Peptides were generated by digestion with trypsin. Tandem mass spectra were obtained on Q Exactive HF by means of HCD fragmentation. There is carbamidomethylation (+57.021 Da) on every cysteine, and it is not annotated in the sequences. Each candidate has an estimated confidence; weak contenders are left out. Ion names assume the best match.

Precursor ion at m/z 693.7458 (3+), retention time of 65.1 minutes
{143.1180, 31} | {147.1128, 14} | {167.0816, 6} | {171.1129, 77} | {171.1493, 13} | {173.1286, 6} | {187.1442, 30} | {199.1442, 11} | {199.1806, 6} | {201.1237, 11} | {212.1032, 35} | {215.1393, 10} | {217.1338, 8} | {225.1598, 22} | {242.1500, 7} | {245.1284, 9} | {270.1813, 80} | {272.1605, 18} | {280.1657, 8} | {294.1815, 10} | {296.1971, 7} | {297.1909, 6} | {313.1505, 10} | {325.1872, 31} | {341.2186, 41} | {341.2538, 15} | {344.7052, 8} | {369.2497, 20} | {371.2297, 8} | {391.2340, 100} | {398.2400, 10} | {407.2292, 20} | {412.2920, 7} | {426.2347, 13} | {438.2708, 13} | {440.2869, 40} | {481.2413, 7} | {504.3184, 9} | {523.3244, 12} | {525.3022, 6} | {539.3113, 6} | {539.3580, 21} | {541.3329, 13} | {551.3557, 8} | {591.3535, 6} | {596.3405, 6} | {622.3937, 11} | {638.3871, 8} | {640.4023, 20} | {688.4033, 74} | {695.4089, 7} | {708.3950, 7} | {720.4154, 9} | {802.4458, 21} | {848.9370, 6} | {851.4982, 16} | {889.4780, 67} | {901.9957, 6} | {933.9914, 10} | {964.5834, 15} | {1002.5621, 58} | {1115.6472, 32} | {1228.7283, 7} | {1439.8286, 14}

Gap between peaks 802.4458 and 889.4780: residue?
Gap 87.0322: serine (S), residue mass 87.0320.

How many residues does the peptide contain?
20 amino acid residues.

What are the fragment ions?
a2 (143.12) | y1 (147.11) | b2 (171.11) | int VV-CO (171.15) | int VT-CO (173.13) | int VV (199.14) | int VT (201.12) | int PN (212.10) | int PF-CO (217.13) | int PF (245.13) | b3 (270.18) | int AVT (272.16) | y2 (294.18) | int TPN (313.15) | int PNI (325.19) | int NIL (341.22) | a4 (341.25) | y6++ (344.71) | b4 (369.25) | int VAVT (371.23) | y3 (391.23) | a5 (412.29) | int TPNI (426.23) | int PNIL (438.27) | b5 (440.29) | y4 (504.32) | b6 (539.36) | int PNILL (551.36) | y5 (591.35) | b7-H2O (622.39) | int PNILLS (638.39) | b7 (640.40) | y6 (688.40) | y13++ (720.42) | y7 (802.45) | b9 (851.50) | y8 (889.48) | b10 (964.58) | y9 (1002.56) | y10 (1115.65) | y11 (1228.73) | y13 (1439.83)

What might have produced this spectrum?
VAVVAVTPNILLSNPSLPFK 99%

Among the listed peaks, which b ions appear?
b2, b3, b4, b5, b6, b7, b9 and b10.